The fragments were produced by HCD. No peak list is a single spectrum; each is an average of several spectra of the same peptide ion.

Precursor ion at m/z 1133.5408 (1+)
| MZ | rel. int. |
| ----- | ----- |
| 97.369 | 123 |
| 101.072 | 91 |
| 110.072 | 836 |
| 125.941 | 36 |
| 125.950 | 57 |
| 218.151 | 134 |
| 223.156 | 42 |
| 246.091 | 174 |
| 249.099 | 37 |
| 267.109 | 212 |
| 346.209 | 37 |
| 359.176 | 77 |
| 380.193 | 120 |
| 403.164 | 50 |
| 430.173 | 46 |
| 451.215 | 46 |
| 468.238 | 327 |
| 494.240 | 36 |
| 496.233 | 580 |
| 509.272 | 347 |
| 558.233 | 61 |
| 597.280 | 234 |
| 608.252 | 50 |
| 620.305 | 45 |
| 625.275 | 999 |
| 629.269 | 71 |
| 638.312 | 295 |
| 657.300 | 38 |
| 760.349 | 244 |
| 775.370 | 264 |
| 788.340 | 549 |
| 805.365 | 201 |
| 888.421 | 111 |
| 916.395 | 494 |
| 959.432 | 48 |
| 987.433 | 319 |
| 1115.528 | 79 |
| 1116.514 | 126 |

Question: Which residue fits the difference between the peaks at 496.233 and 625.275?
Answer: The step is 129.042; glutamate (E) has residue mass 129.043 and matches it.

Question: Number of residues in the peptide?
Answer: The peptide has 9 residues.

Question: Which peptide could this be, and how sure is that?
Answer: MNLHEYQAK
Reliability: confident
Other candidates: none

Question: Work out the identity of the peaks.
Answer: 101.072 Q immonium, 110.072 H immonium, 218.151 y2, 246.091 b2, 249.099 int. HE-18, 267.109 int. HE, 346.209 y3, 359.176 b3, 380.193 int. LHE, 430.173 int. HEY, 468.238 a4, 494.240 int. NLHE, 496.233 b4, 509.272 y4, 558.233 int. HEYQ, 597.280 a5, 608.252 b5-17, 620.305 y5-18, 625.275 b5, 638.312 y5, 760.349 a6, 775.370 y6, 788.340 b6, 916.395 b7, 959.432 a8, 987.433 b8, 1115.528 p-18, 1116.514 p-17

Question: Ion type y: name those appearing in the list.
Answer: y2, y3, y4, y5 and y6.

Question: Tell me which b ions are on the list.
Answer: b2, b3, b4, b5, b6, b7 and b8.

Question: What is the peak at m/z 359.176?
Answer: The signal at m/z 359.176 is annotated b3: the first 3 residues (MNL), charge 1+.

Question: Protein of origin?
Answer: Succinate--CoA ligase [ADP-forming] subunit beta (sucC, P0A836), residues 1 to 9.